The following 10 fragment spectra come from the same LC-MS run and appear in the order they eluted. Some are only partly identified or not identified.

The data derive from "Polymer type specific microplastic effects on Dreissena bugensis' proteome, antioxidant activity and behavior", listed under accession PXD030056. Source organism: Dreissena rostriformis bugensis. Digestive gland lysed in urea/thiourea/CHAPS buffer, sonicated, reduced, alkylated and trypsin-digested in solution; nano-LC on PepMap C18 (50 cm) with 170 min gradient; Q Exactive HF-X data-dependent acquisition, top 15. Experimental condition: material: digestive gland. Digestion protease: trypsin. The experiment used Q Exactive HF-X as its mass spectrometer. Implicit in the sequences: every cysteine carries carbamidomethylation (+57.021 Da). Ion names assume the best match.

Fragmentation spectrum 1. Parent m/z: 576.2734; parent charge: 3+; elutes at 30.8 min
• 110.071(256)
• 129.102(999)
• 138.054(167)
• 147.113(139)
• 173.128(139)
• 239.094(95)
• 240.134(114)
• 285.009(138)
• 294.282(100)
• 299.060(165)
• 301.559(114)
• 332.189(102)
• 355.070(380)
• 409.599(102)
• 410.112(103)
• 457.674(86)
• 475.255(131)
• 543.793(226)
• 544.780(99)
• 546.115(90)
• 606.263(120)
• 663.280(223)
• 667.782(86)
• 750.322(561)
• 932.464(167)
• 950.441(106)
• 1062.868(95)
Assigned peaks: 147.113 = y1 | 332.189 = y3 | 606.263 = y5 | 663.280 = y6 | 750.322 = y7 | 950.441 = y9 | 129.102 = y1-H2O
Top candidate: KFDEKESISGCNNAK
Estimated probability: 90%

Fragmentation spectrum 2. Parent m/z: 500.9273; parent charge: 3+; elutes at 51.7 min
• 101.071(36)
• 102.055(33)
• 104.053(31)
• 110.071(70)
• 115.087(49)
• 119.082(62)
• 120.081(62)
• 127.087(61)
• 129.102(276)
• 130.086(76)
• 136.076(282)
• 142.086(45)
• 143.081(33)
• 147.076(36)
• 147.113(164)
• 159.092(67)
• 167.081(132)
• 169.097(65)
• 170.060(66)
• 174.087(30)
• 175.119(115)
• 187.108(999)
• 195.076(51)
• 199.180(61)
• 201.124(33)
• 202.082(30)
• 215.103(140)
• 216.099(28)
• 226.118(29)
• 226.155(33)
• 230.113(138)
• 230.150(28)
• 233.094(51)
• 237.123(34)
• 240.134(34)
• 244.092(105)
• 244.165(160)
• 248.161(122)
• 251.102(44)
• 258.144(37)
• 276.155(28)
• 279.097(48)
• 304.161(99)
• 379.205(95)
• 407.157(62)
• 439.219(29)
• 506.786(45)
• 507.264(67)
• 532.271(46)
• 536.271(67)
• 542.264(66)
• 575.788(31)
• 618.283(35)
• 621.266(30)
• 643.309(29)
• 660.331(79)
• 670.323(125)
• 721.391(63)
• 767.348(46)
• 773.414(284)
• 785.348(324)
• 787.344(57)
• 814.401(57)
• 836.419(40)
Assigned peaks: 175.119 = y1 | 814.401 = y7 | 542.264 = y10-NH3^2 | 104.053 = imm(M) | 110.071 = imm(H)
Top candidate: TLSVNATARMSHGR
Estimated probability: 35%
Other contenders: anything else 65%

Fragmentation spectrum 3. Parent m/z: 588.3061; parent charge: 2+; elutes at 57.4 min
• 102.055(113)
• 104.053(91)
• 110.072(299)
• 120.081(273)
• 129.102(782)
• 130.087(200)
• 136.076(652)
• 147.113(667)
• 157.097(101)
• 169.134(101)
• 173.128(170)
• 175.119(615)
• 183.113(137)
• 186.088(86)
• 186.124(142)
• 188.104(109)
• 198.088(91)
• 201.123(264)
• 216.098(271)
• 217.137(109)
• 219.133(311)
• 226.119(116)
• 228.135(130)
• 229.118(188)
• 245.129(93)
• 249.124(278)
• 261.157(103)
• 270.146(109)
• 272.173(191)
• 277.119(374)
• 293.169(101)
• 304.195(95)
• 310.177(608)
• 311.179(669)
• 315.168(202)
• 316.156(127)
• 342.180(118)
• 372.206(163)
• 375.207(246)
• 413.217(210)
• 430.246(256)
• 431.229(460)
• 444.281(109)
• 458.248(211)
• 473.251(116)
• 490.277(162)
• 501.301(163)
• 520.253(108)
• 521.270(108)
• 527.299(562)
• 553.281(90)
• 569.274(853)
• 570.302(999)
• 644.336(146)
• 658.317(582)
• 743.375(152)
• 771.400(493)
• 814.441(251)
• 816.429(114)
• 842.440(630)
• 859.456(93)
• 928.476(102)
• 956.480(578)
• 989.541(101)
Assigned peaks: none
Top candidate: no peptide assigned

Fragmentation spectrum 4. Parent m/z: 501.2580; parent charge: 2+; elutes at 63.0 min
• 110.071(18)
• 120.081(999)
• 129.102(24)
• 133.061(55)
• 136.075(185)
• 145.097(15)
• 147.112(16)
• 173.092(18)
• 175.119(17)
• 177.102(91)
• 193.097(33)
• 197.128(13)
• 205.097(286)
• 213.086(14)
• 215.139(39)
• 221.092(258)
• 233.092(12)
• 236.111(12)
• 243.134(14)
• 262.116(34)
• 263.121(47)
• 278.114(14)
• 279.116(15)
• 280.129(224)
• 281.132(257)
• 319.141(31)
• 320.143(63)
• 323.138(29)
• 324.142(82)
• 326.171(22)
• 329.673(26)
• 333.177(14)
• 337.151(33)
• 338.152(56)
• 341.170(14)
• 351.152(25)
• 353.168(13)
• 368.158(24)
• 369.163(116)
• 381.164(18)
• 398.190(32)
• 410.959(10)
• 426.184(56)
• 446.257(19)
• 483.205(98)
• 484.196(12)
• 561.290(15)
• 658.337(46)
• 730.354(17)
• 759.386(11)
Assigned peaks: 147.112 = y1 | 333.177 = y3 | 446.257 = y4 | 561.290 = y5 | 658.337 = y6 | 329.673 = y6^2 | 759.386 = y7 | 243.134 = b2 | 129.102 = y1-H2O | 326.171 = b3-H2O | 215.139 = a2
Top candidate: ELTPDLADK
Estimated probability: 90%

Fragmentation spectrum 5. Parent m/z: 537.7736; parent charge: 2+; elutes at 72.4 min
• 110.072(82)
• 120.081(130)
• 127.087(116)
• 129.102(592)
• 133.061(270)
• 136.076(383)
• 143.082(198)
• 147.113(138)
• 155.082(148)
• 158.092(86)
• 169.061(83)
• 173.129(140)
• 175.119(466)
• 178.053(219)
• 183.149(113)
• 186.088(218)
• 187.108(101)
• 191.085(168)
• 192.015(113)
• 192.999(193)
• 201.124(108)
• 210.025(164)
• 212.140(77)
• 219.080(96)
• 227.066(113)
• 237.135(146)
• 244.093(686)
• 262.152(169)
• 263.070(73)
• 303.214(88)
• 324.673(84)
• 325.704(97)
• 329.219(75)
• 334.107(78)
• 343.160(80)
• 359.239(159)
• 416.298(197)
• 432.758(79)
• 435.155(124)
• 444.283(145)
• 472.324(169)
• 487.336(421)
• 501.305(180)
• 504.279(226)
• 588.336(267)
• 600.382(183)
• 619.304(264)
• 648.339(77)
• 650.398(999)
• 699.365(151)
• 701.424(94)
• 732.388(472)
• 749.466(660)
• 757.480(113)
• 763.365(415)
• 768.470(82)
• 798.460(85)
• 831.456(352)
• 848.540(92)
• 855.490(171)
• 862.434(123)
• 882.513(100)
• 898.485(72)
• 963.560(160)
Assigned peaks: 175.119 = y1 | 262.152 = y2 | 504.279 = y4 | 619.304 = y5 | 732.388 = y6 | 831.456 = y7 | 244.093 = b2 | 343.160 = b3 | 158.092 = y1-NH3 | 227.066 = b2-NH3
Top candidate: DQVIDLESR
Estimated probability: 95%

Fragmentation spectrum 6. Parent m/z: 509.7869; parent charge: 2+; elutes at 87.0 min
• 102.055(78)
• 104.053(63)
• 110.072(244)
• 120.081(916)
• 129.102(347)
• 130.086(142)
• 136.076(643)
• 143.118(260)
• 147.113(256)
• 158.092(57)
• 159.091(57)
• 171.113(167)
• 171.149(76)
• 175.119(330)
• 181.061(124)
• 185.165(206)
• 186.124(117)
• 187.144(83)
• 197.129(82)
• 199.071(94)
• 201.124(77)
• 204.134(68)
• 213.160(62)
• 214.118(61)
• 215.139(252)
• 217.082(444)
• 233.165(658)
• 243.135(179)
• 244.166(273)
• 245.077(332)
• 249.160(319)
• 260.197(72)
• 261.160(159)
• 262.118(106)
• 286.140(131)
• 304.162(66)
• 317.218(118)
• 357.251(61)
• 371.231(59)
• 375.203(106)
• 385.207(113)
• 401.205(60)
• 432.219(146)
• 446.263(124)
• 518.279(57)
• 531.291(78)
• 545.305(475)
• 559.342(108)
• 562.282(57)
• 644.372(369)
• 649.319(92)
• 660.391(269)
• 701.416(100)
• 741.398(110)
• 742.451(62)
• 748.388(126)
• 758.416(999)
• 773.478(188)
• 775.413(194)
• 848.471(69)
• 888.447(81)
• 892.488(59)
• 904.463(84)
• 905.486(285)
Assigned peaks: 175.119 = y1 | 304.162 = y2 | 432.219 = y3 | 545.305 = y4 | 644.372 = y5 | 758.416 = y6 | 905.486 = y7 | 261.160 = b2 | 375.203 = b3 | 158.092 = y1-NH3 | 233.165 = a2 | 102.055 = imm(E) | 120.081 = imm(F)
Top candidate: LFNVLQER
Estimated probability: 99%

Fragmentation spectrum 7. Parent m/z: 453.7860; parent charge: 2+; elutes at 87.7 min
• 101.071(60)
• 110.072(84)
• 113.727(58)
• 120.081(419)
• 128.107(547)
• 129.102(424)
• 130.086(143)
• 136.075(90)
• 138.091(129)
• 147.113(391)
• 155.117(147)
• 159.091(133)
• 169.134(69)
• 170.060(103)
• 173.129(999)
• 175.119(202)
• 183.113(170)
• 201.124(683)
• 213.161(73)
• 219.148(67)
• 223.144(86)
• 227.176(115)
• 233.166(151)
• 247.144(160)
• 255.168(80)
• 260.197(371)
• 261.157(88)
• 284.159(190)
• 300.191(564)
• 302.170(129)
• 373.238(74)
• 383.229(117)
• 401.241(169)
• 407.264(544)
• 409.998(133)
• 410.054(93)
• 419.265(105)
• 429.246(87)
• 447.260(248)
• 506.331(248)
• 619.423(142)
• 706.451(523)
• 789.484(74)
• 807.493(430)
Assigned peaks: 147.113 = y1 | 260.197 = y2 | 407.264 = y3 | 506.331 = y4 | 619.423 = y5 | 706.451 = y6 | 807.493 = y7 | 201.124 = b2 | 401.241 = b4 | 129.102 = y1-H2O | 130.086 = y1-NH3 | 789.484 = y7-H2O | 183.113 = b2-H2O | 383.229 = b4-H2O | 173.129 = a2 | 213.161 = internal-LV | 219.148 = internal-VF-CO | 233.166 = internal-FI-CO | 247.144 = internal-VF | 261.157 = internal-FI | 284.159 = internal-TSL-H2O | 300.191 = internal-SLV | 302.170 = internal-TSL | 447.260 = internal-SLVF | 120.081 = imm(F)
Top candidate: VTSLVFIK
Estimated probability: 99%

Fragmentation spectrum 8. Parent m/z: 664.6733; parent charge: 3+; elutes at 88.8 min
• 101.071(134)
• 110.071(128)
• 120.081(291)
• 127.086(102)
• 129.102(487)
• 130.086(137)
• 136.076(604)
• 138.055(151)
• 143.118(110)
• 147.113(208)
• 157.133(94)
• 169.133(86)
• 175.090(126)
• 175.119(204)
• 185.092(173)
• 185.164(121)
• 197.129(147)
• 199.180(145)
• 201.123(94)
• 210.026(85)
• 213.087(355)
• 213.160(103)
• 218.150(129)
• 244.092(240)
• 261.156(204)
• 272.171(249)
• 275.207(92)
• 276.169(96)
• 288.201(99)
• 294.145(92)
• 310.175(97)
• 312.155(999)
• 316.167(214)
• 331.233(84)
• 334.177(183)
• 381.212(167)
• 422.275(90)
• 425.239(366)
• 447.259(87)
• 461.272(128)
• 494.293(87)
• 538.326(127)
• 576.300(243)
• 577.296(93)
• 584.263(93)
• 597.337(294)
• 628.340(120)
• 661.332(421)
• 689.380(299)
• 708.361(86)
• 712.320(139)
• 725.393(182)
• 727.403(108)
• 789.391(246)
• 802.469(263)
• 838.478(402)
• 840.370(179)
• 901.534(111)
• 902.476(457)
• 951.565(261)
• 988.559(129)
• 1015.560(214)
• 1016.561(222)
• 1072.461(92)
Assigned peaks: none
Top candidate: no confident match

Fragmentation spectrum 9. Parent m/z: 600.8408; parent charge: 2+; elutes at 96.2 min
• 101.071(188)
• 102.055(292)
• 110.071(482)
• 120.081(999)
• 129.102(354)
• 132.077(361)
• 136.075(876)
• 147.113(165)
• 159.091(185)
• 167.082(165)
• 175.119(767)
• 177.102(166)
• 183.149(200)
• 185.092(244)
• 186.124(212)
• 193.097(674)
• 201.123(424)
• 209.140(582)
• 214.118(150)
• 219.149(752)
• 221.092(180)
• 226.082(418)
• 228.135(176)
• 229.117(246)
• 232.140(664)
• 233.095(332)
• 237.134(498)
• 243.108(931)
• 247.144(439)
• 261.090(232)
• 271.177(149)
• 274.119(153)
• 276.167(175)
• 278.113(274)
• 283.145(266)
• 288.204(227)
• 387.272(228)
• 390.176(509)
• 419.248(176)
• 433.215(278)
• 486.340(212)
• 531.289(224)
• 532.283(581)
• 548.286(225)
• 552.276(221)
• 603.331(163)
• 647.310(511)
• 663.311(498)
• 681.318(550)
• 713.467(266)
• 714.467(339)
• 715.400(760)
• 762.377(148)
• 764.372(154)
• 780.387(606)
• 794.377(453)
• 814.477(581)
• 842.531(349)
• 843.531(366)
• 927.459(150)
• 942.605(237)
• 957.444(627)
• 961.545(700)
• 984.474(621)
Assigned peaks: 175.119 = y1 | 288.204 = y2 | 387.272 = y3 | 486.340 = y4 | 713.467 = y6 | 261.090 = b2 | 271.177 = y2-NH3 | 102.055 = a1 | 233.095 = a2 | 101.071 = imm(Q)
Top candidate: EMVQNLVVLR
Estimated probability: 90%

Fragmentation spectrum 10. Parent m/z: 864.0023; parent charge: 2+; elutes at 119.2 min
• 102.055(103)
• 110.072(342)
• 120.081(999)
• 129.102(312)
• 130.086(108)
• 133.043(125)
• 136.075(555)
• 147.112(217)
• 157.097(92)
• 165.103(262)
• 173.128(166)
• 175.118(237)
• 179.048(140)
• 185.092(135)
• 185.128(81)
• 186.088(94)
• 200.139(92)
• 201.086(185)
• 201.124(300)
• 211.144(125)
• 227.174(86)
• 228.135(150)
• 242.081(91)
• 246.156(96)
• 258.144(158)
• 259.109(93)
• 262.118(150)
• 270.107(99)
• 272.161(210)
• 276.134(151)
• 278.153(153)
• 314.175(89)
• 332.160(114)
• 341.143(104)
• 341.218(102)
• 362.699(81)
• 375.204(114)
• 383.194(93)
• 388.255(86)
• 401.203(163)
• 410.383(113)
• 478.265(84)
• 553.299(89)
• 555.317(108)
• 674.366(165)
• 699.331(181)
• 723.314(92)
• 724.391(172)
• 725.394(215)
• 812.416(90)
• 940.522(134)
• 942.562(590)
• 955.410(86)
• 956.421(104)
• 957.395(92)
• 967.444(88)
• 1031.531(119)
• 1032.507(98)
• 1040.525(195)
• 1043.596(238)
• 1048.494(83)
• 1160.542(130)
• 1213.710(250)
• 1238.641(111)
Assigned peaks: 147.112 = y1 | 388.255 = y3 | 942.562 = y9 | 1043.596 = y10 | 1213.710 = y12 | 201.124 = b2 | 272.161 = b3 | 401.203 = b4 | 129.102 = y1-H2O | 130.086 = y1-NH3 | 258.144 = y2-NH3 | 383.194 = b4-H2O | 553.299 = b6-H2O | 173.128 = a2 | 341.218 = internal-VIQ | 555.317 = internal-PTGSLV | 102.055 = imm(E)
Top candidate: SLAELGLTPTGSLVIQK
Estimated probability: 98%